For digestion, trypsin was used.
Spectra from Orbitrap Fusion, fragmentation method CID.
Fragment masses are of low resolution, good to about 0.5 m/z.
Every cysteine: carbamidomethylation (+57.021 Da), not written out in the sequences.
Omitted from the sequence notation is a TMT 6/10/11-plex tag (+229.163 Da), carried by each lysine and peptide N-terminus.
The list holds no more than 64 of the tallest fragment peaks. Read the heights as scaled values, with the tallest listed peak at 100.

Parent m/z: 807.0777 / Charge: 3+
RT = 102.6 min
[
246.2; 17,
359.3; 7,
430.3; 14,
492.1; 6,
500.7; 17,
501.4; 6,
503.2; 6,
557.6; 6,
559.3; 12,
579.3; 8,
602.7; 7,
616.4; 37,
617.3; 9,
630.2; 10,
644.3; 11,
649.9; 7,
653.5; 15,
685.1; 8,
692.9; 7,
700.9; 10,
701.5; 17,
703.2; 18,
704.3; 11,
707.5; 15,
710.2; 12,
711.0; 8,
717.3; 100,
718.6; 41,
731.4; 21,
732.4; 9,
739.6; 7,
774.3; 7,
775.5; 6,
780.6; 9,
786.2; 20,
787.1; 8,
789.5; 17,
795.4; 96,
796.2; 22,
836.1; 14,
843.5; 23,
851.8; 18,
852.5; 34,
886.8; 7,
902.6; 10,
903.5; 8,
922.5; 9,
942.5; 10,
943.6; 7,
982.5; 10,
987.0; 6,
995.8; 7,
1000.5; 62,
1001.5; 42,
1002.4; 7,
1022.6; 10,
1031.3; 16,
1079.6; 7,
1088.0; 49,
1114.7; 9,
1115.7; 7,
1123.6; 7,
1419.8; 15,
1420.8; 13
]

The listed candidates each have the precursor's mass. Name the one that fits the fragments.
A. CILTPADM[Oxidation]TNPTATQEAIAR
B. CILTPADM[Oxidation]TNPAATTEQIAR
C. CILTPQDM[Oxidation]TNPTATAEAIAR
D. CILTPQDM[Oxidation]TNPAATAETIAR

C = CILTPQDM[Oxidation]TNPTATAEAIAR.

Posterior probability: 0.99
Fragment ions: y2 at 246.2, y3 at 359.3, y4 at 430.3, y5 at 559.3, y6 at 630.2, y7 at 731.4, y10 at 1000.5, y10²⁺ at 500.7, y14²⁺ at 739.6, y16²⁺ at 851.8, y17²⁺ at 902.6, b2 at 503.2, b3 at 616.4, b4 at 717.3, b6 at 942.5, b9²⁺ at 653.5, b10 at 1419.8, b10²⁺ at 710.2, b16²⁺ at 995.8, b17²⁺ at 1031.3, y10-H2O at 982.5, b10-H2O²⁺ at 701.5, b13-H2O²⁺ at 836.1, b3 13C at 617.3, y7 13C at 732.4, b6 13C at 943.6, y10 13C at 1001.5, b10 13C at 1420.8